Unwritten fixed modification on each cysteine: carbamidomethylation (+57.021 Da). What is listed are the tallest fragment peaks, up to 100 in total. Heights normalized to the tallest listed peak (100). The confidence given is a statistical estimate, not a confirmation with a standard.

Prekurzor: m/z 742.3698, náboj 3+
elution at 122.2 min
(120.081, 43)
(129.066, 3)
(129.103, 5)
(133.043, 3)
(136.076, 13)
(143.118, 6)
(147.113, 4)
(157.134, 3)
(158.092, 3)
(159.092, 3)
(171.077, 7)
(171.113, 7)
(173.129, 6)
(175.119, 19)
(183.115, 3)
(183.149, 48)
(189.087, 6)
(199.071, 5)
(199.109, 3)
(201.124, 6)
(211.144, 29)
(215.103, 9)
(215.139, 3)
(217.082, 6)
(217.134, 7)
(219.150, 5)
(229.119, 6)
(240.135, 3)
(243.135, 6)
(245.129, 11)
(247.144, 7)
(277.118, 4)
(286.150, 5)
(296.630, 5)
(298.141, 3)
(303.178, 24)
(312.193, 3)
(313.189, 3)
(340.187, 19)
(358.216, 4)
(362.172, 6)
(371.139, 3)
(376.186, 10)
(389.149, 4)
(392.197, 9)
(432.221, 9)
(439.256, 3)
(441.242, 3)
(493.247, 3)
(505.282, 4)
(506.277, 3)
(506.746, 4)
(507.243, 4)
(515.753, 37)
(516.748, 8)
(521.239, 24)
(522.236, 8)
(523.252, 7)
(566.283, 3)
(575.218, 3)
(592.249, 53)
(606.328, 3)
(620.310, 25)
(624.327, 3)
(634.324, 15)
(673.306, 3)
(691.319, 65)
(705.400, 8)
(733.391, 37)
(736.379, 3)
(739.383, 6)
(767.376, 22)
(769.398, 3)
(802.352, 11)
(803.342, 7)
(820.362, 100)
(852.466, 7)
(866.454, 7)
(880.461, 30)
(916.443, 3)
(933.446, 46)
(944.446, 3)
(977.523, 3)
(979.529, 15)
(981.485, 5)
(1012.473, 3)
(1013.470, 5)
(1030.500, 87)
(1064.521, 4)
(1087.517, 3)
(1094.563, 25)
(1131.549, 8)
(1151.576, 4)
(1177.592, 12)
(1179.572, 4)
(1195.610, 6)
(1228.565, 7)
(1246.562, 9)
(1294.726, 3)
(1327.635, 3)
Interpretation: LPFFEVFVDTPLEVCEQR - confident
Mods: only the fixed ones | Monoisotopic mass: 2224.0874 Da | Cleavages seen: 16 of 17 | Observed mass: 2224.088 Da | Cleavage: one end was not made by the enzyme
Fragment ions: y1+ +R 175.119; y2+ +Q 303.178; y3+ +E 432.221; y4+ +C 592.249; y4++ 296.630; y5+ +V 691.319; y6+ +E 820.362; y7+ +L 933.446; y8+ +P 1030.500; y8++ 515.753; y9+ +T 1131.549; y9++ 566.283; b2+ +LP 211.144; b3+ +F 358.216; b4+ +F 505.282; b5+ +E 634.324; b6+ +V 733.391; b7+ +F 880.461; b8+ +V 979.529; b9+ +D 1094.563; b10+ +T 1195.610; y1-NH3+ 158.092; y2-NH3+ 286.150; y5-H2O+ 673.306; y6-H2O+ 802.352; y6-NH3+ 803.342; y8-NH3+ 1013.470; y8-H2O++ 506.746; y8-NH3++ 507.243; y10-H2O+ 1228.565; y11-H2O+ 1327.635; b10-H2O+ 1177.592; a2+ 183.149; a5+ 606.328; a6+ 705.400; a7+ 852.466; int(TP-CO) 171.113; int(DT-CO) 189.087; int(DT-H2O) 199.071; int(TP) 199.109; int(EV-CO) 201.124; int(VD) 215.103; int(LE-CO) 215.139; int(DT) 217.082; int(PF-CO) 217.134; int(VF-CO) 219.150; int(EV) 229.119; int(LE) 243.135; int(PF) 245.129; int(VF) 247.144; int(FE) 277.118; int(TPL) 312.193; int(PLE) 340.187; int(FVD) 362.172; int(EVC-H2O) 371.139; int(FEV) 376.186; int(EVC) 389.149; int(PFF) 392.197; int(PLEV) 439.256; int(PFFE) 521.239; int(FFEV) 523.252; int(PFFEV) 620.310; int(PFFEVF) 767.376; immonium F 120.081; immonium C(cam) 133.043

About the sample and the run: Protease: trypsin. The instrument in this experiment was Q Exactive HF.